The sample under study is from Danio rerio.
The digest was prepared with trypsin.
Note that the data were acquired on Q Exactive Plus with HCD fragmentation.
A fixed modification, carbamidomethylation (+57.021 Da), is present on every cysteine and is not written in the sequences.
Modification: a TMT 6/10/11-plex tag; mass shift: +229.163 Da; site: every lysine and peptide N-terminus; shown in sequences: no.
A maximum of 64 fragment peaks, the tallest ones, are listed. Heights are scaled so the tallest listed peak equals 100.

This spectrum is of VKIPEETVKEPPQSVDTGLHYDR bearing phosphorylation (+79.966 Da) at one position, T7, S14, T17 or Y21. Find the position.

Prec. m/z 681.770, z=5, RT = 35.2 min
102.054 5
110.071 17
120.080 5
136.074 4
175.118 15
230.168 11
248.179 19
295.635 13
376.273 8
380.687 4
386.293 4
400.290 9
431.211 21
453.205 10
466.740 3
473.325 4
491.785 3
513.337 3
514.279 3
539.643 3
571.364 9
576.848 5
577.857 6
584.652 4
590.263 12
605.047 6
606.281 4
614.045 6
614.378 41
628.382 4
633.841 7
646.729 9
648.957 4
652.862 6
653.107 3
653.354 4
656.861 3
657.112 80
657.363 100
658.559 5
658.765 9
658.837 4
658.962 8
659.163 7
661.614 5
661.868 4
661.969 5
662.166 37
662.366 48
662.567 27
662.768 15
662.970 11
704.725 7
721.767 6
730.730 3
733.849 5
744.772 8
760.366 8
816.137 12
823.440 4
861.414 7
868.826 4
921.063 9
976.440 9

y7++ at 431.211, y7 at 861.414 and y8 at 976.440 can be matched with the modification on S14, but not with it on T17. Supporting ion data: b9+++ at 571.364, b10+++ at 614.378 and b10++ at 921.063. Fit: S14, not T7. Take y4++ at 295.635, y7++ at 431.211 and y4 at 590.263: this evidence fits S14 and not Y21. So it is S14: VKIPEETVKEPPQS(+79.97)VDTGLHYDR.

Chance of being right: 0.99
Marked peaks: 102.054: imm(E); 110.071: imm(H); 136.074: imm(Y); 175.118: y1; 230.168: tag ion; 295.635: y4++; 380.687: y6++; 400.290: b3++; 431.211: y7++; 453.205: y3; 513.337: b5++; 571.364: b9+++; 577.857: b6++; 590.263: y4; 614.378: b10+++; 628.382: b7++; 646.729: b11+++; 662.166: prec-H3PO4^5; 662.366: prec-H3PO4^5 iso1; 662.567: prec-H3PO4^5 iso2; 662.768: prec-H3PO4^5 iso3; 721.767: b13+++; 733.849: y13-H3PO4++; 760.366: y6; 861.414: y7; 921.063: b10++; 976.440: y8